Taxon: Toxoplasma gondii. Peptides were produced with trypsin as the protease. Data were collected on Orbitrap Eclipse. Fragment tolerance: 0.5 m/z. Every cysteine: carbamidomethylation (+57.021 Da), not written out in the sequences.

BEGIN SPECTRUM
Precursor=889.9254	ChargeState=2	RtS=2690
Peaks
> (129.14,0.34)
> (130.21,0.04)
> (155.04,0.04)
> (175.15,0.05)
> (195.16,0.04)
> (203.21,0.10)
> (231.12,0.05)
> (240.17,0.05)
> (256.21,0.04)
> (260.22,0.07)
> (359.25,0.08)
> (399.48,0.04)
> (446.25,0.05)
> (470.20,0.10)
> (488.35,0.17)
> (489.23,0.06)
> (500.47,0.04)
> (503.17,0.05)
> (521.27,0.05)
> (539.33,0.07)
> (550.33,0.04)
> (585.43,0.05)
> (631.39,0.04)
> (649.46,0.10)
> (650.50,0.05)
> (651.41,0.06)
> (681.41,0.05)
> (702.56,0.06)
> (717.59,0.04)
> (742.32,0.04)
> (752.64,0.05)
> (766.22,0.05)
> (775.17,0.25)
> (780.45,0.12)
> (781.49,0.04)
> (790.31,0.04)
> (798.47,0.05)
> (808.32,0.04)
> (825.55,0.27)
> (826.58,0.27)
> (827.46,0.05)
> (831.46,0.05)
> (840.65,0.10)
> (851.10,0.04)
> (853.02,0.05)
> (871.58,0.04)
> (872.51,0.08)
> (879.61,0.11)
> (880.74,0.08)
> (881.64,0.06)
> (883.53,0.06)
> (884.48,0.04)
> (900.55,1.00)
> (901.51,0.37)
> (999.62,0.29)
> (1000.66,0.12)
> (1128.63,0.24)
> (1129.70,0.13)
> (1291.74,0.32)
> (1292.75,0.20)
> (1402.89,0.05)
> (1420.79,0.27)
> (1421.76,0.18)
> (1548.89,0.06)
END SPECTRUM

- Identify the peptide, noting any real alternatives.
  VMKEYEVPTYGYGSR
Posterior probability: 0.99
Lower-ranked matches: none close

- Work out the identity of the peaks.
  y8 = 900.55, y8 isotope = 901.51, y11 = 1291.74, y9 = 999.62, y12 = 1420.79, y13++ = 775.17, y10 = 1128.63, y11 isotope = 1292.75, y12 isotope = 1421.76, b4 = 488.35, y10 isotope = 1129.70, b6 = 780.45, y9 isotope = 1000.66, b7 = 879.61, y14++ = 840.65, a2 = 203.21, b4-H2O = 470.20, b11++ = 649.46, b3 = 359.25, b7 isotope = 880.74, y5 = 539.33, y13 = 1548.89, b5 = 651.41, y8-NH3 = 883.53, b4 isotope = 489.23, y6 = 702.56, y5-H2O = 521.27, y14-H2O++ = 831.46, b2 = 231.12, y1 = 175.15, b6 isotope = 781.49, y8-NH3 isotope = 884.48, y9++ = 500.47

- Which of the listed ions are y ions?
  y1, y5, y6, y8, y9, y10, y11, y12, y13 and y14.

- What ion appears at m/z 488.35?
  Peak m/z 488.35 -> b4: the first 4 residues (VMKE), charge 1+.

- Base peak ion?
  Ion y8 is the peak at m/z 900.55: the last 8 residues (PTYGYGSR), charge 1+.